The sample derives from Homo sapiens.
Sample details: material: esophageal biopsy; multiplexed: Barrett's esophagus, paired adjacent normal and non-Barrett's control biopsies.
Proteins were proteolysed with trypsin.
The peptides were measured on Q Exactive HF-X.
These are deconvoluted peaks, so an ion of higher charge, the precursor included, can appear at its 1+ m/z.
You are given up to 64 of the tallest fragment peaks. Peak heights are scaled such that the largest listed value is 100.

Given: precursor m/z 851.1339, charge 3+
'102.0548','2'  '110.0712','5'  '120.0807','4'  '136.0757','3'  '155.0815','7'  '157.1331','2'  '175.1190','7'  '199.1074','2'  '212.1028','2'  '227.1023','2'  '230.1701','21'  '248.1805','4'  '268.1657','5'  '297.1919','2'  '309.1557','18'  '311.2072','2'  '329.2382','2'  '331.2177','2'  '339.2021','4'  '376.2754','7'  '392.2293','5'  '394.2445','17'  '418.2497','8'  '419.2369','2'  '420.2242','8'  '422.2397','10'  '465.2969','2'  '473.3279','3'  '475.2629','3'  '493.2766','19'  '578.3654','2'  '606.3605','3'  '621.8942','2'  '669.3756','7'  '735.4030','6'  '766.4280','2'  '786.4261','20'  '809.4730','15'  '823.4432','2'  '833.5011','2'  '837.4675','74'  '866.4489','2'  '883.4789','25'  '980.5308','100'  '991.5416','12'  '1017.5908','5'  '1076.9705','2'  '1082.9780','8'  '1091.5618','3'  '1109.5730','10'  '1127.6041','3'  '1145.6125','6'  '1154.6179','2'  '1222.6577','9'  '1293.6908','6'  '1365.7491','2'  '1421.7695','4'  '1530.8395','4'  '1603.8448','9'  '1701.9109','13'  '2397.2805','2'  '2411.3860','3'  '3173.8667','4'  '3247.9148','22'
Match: (tmt)-TSPPGPAPGPGLALEPPPGLASWR
Match probability: 99%
Next best: none
Calculated monoisotopic mass: 2550.3797 Da
Matched intensity: 72%
Bond coverage: 14 of 23
Protein match: Acyl-coenzyme A diphosphatase NUDT19 (NUDT19, A8MXV4)
Residues: 145-168
Organism: Homo sapiens
Neutral mass: 2550.380 Da
Residues whose order the peaks leave open: P3-G5, P8-G9, P10-G11, P18-W23
Interpreted peaks:
* 102.0548 = imm. E
* 155.0815 = int(PG)
* 175.1190 = y1
* 199.1074 = int(EP-28)
* 212.1028 = int(GPG)
* 227.1023 = int(EP)
* 230.1701 = whole tag
* 268.1657 = int(PGL)
* 309.1557 = int(PGPG)
* 331.2177 = b1
* 339.2021 = int(PGLA)
* 418.2497 = b2
* 420.2242 = int(PPGPA)
* 422.2397 = int(PGPGL)
* 493.2766 = int(PGPGLA)
* 669.3756 = b5
* 766.4280 = b6
* 786.4261 = y7
* 809.4730 = a7
* 837.4675 = b7
* 866.4489 = y8-17
* 883.4789 = y8
* 980.5308 = y9
* 991.5416 = b9
* 1091.5618 = y10-18
* 1109.5730 = y10
* 1127.6041 = b11-18
* 1145.6125 = b11
* 1222.6577 = y11
* 1293.6908 = y12